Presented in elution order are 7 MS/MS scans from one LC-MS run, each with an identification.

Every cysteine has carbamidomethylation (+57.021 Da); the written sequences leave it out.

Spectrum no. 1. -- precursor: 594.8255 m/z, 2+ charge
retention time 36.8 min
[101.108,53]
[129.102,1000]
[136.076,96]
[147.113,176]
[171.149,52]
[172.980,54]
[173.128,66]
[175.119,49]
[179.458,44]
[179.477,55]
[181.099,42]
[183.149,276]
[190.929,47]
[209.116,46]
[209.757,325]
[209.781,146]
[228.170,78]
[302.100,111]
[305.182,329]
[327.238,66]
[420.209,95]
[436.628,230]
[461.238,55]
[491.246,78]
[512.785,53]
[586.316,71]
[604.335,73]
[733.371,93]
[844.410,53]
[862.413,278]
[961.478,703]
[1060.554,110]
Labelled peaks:
- a1, 101.11
- y1-H2O, 129.10
- y1, 147.11
- b2, 228.17
- y3, 305.18
- b3, 327.24
- y4, 420.21
- y5, 491.25
- precursor-NH3++, 586.32
- y6, 604.34
- y7, 733.37
- y8-H2O, 844.41
- y8, 862.41
- y9, 961.48
- y10, 1060.55
Sequence: KVVEEIADSAK (secure)
Mods: none; Precursor error: -2.8 ppm; Matched intensity: 65%; Cleavages seen: 9 of 10; Source protein: Trigger factor (tig, A0A3S6QQN0)

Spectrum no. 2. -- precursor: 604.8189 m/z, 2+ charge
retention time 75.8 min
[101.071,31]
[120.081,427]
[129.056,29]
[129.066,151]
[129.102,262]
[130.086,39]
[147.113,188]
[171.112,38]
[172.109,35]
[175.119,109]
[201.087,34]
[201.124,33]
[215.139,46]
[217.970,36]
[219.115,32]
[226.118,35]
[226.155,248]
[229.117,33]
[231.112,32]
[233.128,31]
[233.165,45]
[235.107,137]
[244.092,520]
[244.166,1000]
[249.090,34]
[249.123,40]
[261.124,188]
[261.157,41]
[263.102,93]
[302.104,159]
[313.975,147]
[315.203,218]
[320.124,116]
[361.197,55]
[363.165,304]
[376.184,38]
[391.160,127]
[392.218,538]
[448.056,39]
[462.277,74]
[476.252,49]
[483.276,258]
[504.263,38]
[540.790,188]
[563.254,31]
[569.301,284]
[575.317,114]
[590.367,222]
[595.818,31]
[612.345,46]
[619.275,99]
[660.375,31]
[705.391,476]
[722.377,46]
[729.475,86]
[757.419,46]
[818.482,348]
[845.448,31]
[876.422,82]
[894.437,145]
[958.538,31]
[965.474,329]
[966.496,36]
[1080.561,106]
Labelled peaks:
- a2, 101.07
- imm F, 120.08
- b2, 129.07
- y1-H2O, 129.10
- y1-NH3, 130.09
- y1, 147.11
- int(LD-CO), 201.12
- int(FA), 219.12
- y2-H2O, 226.16
- int(LD), 229.12
- int(DF-CO), 235.11
- b3, 244.09
- y2, 244.17
- int(DF), 263.10
- y3, 315.20
- int(GDF), 320.12
- a4, 363.17
- int(DFL), 376.18
- b4, 391.16
- y8++, 483.28
- y9++, 540.79
- y10++, 569.30
- y5, 590.37
- precursor-H2O++, 595.82
- b6, 619.28
- y6, 705.39
- y7, 818.48
- b8-H2O, 876.42
- b8, 894.44
- b9, 965.47
Sequence: AGDFLDKFAPK (secure)
Mods: none; Precursor error: -0.4 ppm; Matched intensity: 72%; Cleavages seen: 9 of 10; Source protein: Uncharacterized protein (BSQ49_12310, A0A3S6QSQ6)

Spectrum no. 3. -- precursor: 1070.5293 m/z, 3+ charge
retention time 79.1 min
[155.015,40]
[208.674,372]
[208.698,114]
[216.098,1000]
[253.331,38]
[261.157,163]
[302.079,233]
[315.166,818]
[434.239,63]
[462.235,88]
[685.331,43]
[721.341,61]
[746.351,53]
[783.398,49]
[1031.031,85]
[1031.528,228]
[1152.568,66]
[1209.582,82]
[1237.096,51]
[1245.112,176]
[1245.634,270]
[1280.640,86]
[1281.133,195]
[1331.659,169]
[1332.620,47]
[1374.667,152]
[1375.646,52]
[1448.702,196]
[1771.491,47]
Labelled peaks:
- b2, 216.10
- y2, 261.16
- b3, 315.17
- a4, 434.24
- b4, 462.24
- b7, 721.34
- y7, 746.35
- y14++, 783.40
- y19++, 1031.03
- y22++, 1209.58
- y23++, 1245.11
- y24++, 1280.64
- b24++, 1281.13
- y26++, 1374.67
Sequence: SQVFSTAADNQPAVDIHVLQGERPMAADNK (probable)
Mods: none; Precursor error: +2.8 ppm; Matched intensity: 61%; Cleavages seen: 11 of 29

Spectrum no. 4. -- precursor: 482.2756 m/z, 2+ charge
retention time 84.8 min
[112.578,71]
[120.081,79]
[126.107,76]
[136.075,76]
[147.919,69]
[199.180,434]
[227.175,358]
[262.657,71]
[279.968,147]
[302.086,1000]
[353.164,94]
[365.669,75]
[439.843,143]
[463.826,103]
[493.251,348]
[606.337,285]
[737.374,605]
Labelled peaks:
- imm F, 120.08
- a2, 199.18
- b2, 227.18
- y4, 493.25
- y5, 606.34
- y6, 737.37
Sequence: ILMIGFNR (probable)
Mods: none; Precursor error: -0.5 ppm; Matched intensity: 52%; Cleavages seen: 3 of 7; Source protein: Oxidoreductase (BSQ49_08955, A0A3Q8CA24)

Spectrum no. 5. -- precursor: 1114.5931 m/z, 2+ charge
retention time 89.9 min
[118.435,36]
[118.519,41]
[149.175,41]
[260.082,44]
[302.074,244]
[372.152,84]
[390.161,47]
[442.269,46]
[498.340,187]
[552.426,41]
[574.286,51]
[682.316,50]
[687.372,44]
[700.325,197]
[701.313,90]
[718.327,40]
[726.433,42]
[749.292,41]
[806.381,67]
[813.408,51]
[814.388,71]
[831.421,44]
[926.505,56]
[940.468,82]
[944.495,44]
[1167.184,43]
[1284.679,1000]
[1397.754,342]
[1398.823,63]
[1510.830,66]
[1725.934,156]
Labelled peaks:
- b4-H2O, 372.15
- b4, 390.16
- y5, 574.29
- y6, 687.37
- b8-H2O, 700.33
- b8-NH3, 701.31
- b8, 718.33
- b9-H2O, 813.41
- b9-NH3, 814.39
- b9, 831.42
- b10-H2O, 926.51
- b10, 944.50
- y12, 1284.68
- y13, 1397.75
- y14, 1510.83
- y17, 1725.93
Sequence: SSNTLGSAILPGQTLTINDPTK (probable)
Mods: none; Precursor error: +0.9 ppm; Matched intensity: 69%; Cleavages seen: 7 of 21; Source protein: Peptidoglycan endopeptidase (BSQ49_11125, A0A3S6QRJ6)

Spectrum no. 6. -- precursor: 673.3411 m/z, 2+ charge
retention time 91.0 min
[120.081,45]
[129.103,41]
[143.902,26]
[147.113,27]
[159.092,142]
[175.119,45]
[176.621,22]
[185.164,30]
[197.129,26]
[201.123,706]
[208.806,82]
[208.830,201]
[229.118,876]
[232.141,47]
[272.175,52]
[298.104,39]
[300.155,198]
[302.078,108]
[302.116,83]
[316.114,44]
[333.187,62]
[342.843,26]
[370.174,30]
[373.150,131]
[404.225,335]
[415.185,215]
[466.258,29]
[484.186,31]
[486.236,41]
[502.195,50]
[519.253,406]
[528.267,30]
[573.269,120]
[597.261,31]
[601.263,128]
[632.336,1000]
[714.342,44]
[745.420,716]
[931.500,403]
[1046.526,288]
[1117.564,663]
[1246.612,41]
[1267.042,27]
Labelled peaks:
- imm W, 159.09
- y1, 175.12
- a2, 201.12
- b2, 229.12
- y2, 232.14
- int(EAD-H2O), 298.10
- b3, 300.16
- int(DW), 302.12
- int(EAD), 316.11
- y3, 333.19
- int(ADW), 373.15
- y4, 404.23
- b4, 415.19
- y8++, 466.26
- int(ADWI), 486.24
- int(EADW), 502.20
- y5, 519.25
- a5, 573.27
- b5, 601.26
- y6, 632.34
- b6, 714.34
- y7, 745.42
- y8, 931.50
- y9, 1046.53
- y10, 1117.56
- y11, 1246.61
Sequence: VEADWILDATGR (secure)
Mods: none; Precursor error: +0.2 ppm; Matched intensity: 89%; Cleavages seen: 11 of 11; Source protein: Glutathione reductase (BSQ49_10665, A0A3S6QRC3)

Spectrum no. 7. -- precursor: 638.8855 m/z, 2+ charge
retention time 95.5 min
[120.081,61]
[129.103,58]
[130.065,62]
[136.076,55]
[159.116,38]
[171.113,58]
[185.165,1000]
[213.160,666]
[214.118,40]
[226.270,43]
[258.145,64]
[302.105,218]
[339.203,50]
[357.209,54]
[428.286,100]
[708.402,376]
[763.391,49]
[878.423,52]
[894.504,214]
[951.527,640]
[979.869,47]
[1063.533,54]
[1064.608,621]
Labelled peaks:
- imm Y, 136.08
- int(IG), 171.11
- a2, 185.17
- b2, 213.16
- int(IGS), 258.15
- y6, 708.40
- y8, 894.50
- y9, 951.53
- y10, 1064.61
Sequence: LVIGSVASYVIR (probable)
Mods: none; Precursor error: +1.1 ppm; Matched intensity: 80%; Cleavages seen: 4 of 11; Source protein: Universal stress protein (BSQ49_00220, A0A3Q8CKZ3)

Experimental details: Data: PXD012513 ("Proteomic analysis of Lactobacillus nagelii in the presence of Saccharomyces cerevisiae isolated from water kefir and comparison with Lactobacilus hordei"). Label-free proteomics of water kefir lactic acid bacteria (Lactobacillus nagelii and Lactobacillus hordei) grown alone or in co-culture with Saccharomyces cerevisiae, to predict metabolic exchange between bacteria and yeast. Cultures were grown in water kefir medium for 10 h in triplicate; this dataset holds a single-culture L. hordei run. Sample details: organism: Liquorilactobacillus hordei; strain: TMW 1.1822; material: whole culture cells; treatment: none (single culture); time: 10 hour; medium: water kefir medium. Proteins were cut into peptides with trypsin. Spectra were acquired by HCD fragmentation; the instrument was Q Exactive HF.